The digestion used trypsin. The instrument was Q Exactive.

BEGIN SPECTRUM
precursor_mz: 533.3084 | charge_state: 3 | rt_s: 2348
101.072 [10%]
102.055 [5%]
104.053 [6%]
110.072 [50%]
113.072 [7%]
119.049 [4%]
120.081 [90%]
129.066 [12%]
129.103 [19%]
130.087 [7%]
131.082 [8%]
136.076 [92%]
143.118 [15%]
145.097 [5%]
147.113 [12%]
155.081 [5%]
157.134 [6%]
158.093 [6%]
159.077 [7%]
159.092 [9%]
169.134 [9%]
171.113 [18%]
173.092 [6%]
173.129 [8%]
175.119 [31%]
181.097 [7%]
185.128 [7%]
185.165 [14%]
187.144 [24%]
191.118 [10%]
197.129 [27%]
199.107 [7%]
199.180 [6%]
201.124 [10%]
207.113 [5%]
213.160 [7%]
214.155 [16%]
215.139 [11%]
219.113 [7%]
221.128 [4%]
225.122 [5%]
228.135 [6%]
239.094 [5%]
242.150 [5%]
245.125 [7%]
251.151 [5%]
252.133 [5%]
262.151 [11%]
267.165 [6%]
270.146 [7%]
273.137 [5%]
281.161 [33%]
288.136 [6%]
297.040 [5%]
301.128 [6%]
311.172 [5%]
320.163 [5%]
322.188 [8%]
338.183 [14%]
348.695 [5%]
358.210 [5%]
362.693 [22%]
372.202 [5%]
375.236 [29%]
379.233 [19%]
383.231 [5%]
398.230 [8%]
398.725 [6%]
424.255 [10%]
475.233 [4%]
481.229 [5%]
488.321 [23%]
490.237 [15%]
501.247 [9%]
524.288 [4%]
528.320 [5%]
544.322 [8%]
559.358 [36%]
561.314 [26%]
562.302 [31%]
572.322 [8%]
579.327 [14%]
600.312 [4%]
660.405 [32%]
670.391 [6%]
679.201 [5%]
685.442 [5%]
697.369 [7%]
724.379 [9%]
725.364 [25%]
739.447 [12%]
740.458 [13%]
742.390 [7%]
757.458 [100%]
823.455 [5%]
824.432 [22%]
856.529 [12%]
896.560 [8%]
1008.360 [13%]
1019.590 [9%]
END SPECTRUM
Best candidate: QISLHYVPTAILSR
ID confidence: 99%
Chemical formula: C73H120N20O20 | Calculated mass: 1596.8988 Da | Precursor mass error: +2.9 ppm | Bond coverage: 10 of 13 | Observed mass: 1596.903 Da | Order not shown by the fragments: Q1-I2, S3-H5
Interpreted peaks:
101.07	a(1)+
110.07	Imm-H
136.08	Imm-Y
145.10	internal TA-CO
155.08	internal TA-H2O
157.13	internal AI-CO
158.09	y(1)-NH3+
169.13	internal VP-CO
171.11	internal PT-CO
173.09	internal TA
173.13	internal IS-CO
175.12	y(1)+
181.10	internal PT-H2O
185.13	internal AI
197.13	internal VP
199.11	internal PT
201.12	internal IS
214.16	a(2)+
225.12	b(2)-NH3+
242.15	b(2)+
245.13	y(2)-NH3+
251.15	internal LH
252.13	internal PTA-H2O
262.15	y(2)+
270.15	internal PTA
273.14	internal HY-CO
281.16	b(5)-H2O++
301.13	internal HY
311.17	b(3)-H2O+
338.18	internal SLH
358.21	y(3)-NH3+
362.69	b(6)-H2O++
375.24	y(3)+
379.23	y(7)++
383.23	internal PTAI
424.26	b(4)-H2O+
488.32	y(4)+
501.25	internal SLHY
559.36	y(5)+
561.31	b(5)-H2O+
562.30	b(5)-NH3+
579.33	b(5)+
660.41	y(6)+
724.38	b(6)-H2O+
725.36	b(6)-NH3+
739.45	y(7)-H2O+
742.39	b(6)+
757.46	y(7)+
823.46	b(7)-H2O+
824.43	b(7)-NH3+
856.53	y(8)+
1019.59	y(9)+